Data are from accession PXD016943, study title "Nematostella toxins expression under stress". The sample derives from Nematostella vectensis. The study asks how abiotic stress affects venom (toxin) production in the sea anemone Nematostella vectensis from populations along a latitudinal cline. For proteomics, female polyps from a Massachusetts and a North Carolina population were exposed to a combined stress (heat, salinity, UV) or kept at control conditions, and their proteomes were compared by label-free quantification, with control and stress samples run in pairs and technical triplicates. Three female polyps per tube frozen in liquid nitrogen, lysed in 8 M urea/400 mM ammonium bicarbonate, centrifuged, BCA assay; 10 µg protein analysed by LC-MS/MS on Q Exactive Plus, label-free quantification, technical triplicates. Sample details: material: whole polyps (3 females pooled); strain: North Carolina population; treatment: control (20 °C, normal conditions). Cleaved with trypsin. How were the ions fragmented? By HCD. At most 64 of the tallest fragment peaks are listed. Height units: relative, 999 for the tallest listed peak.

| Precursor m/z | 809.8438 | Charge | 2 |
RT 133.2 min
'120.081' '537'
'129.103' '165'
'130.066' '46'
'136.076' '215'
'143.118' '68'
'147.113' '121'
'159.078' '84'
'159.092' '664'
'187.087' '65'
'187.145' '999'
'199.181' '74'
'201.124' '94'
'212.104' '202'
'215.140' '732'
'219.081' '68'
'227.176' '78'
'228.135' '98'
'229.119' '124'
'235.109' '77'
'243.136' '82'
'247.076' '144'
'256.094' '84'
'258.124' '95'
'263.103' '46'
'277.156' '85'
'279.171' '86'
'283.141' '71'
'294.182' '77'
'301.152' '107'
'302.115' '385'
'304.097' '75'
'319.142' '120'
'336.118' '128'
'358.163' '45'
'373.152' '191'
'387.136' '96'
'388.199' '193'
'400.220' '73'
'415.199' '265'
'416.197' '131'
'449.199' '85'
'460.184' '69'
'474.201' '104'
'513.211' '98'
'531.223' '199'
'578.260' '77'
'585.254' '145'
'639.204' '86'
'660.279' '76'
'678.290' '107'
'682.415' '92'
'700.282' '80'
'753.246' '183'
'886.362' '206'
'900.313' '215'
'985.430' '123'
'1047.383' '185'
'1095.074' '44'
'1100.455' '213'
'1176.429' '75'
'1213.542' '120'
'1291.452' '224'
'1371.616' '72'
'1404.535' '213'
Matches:
  TLLDEFFNC[+57.0215]C[+57.0215]HY | 0.99
PTMs: carbamidomethylation on C9 and carbamidomethylation on C10
Molecular formula: C72H99N17O22S2
Monoisotopic mass: 1617.6592 Da
Precursor mass error: +8.5 ppm
Intensity explained: 38%
Bonds covered: 8 of 11
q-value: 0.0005
Protein: Glucose-6-phosphate 1-dehydrogenase (NEMVEDRAFT_v1g246951, A7SRK6)
Residues: 29-40
Organism: Nematostella vectensis
Observed mass: 1617.673 Da
Specificity: one end was not made by the enzyme
What each peak is: y2 +HY (319.142), y4 +C[+57.0215]C[+57.0215] (639.204), y5 +N (753.246), y6 +F (900.313), y7 +F (1047.383), y8 +E (1176.429), y9 +D (1291.452), y10 +L (1404.535), b2 +TL (215.140), a2 (187.145), int LDE (358.163), immonium F (120.081), immonium Y (136.076)
Probably mixed in: MDGTLDVWDC[+57.0215]MFK, 2+, precursor 809.34. Ions: y1 (147.113), b2 (247.076), y2 (294.182), b3 (304.097), y4 (585.254), y5 (700.282), y6 (886.362), y7 (985.430), y8 (1100.455), y9 (1213.542), y11 (1371.616)